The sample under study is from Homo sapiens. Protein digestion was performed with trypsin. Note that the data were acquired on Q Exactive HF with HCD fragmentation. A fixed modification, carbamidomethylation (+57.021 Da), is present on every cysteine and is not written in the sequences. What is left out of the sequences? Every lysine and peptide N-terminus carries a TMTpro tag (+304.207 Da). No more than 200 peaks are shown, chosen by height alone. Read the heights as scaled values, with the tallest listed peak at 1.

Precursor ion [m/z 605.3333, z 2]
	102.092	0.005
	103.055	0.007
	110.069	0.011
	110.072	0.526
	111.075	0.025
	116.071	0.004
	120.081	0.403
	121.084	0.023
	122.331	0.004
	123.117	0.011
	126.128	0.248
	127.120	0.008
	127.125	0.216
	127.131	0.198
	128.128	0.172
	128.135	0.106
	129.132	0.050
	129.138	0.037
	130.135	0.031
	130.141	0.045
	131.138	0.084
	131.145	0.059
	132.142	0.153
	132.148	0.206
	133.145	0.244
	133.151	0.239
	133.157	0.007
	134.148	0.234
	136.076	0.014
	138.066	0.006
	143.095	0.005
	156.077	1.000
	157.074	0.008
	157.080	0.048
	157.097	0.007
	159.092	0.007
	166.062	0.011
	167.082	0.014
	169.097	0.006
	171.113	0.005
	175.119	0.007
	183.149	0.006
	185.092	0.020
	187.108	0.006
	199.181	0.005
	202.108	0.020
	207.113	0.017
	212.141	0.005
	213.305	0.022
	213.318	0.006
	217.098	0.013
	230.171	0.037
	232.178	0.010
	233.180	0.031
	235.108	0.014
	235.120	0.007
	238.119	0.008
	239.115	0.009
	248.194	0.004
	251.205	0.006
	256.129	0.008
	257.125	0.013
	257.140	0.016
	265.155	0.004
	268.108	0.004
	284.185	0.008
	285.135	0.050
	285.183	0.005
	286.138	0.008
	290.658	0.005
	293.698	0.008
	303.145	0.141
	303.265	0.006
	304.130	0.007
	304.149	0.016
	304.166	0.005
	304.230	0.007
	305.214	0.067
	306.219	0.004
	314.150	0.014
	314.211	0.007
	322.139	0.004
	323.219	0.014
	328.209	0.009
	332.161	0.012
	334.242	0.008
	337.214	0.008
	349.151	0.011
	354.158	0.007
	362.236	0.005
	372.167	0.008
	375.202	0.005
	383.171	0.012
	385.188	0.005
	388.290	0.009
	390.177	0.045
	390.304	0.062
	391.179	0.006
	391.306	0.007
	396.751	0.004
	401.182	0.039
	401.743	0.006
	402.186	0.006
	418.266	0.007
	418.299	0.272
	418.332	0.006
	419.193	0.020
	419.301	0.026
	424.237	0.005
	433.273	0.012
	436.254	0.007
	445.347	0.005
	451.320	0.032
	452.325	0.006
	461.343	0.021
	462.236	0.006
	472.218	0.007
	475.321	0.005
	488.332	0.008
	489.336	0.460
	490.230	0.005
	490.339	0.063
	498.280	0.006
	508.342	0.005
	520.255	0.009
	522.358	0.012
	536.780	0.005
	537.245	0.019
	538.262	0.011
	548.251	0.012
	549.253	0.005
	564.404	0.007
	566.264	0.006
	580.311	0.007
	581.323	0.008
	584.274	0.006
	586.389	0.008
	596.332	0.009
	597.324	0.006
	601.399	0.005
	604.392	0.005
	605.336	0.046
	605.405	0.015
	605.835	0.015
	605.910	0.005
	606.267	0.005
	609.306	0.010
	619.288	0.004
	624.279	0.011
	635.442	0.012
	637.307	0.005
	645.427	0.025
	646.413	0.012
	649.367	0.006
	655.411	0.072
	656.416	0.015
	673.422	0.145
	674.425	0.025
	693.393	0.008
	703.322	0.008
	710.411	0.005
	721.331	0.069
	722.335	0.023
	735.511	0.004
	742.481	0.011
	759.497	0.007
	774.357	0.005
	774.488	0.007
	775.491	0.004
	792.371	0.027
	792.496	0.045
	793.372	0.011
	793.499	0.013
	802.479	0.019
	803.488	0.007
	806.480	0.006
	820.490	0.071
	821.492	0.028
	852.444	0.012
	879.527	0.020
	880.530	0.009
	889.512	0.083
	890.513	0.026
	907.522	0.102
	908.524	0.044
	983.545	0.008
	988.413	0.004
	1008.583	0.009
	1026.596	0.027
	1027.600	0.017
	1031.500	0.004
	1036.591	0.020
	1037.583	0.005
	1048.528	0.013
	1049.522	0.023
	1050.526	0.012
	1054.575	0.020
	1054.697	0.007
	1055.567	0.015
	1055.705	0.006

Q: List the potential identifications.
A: LAPSFSFH
Certainty: 99%

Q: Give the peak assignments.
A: 156.077: y1+; 110.072: imm H; 489.336: b2+; 120.081: imm F; 418.299: b1+; 126.128: reporter ion; 133.145: reporter ion; 133.151: reporter ion; 134.148: reporter ion; 127.125: reporter ion; 132.148: reporter ion; 127.131: reporter ion; 128.128: reporter ion; 132.142: reporter ion; 673.422: b4+; 303.145: y2+; 128.135: reporter ion; 907.522: b6+; 131.138: reporter ion; 889.512: b6-H2O+; 655.411: b4-H2O+; 820.490: b5+; 721.331: y6+; 305.214: intact tag; 490.339: b2+ isotope; 390.304: a1+; 131.145: reporter ion; 285.135: y2-H2O+; 129.132: reporter ion; 157.080: y1+ isotope; 605.336: prec++; 130.141: reporter ion; 792.496: a5+; 390.177: y3+; 908.524: b6+ isotope; 129.138: reporter ion; 130.135: reporter ion; 821.492: b5+ isotope; 792.371: y7+; 419.301: b1+ isotope; 890.513: b6-H2O+ isotope; 111.075: imm H isotope; 674.425: b4+ isotope; 645.427: a4+; 722.335: y6+ isotope; 121.084: imm F isotope; 461.343: a2+; 185.092: int PS; 419.193: int PSFS; 879.527: a6+; 802.479: b5-H2O+; 537.245: y4+; 207.113: int SF-CO; 304.149: y2+ isotope; 656.416: b4-H2O+ isotope; 605.835: prec++ isotope; 167.082: int PS-H2O; 235.108: int SF; 314.150: int PSF-H2O; 793.499: a5+ isotope; 217.098: int SF-H2O; 332.161: int PSF; 793.372: y7+ isotope; 624.279: y5+; 596.332: prec-H2O++; 880.530: a6+ isotope; 286.138: y2-H2O+ isotope; 703.322: y6-H2O+; 127.120: reporter ion; 372.167: y3-H2O+; 256.129: int APS; 586.389: b3+; 238.119: int APS-H2O; 157.097: int PS-CO; 304.130: int SFS-H2O; 803.488: b5-H2O+ isotope; 391.306: a1+ isotope; 133.157: reporter ion; 566.264: int PSFSF; 391.179: y3+ isotope; 169.097: int AP; 138.066: y1-H2O+; 774.357: y7-H2O+; 306.219: intact tag isotope; 322.139: int SFS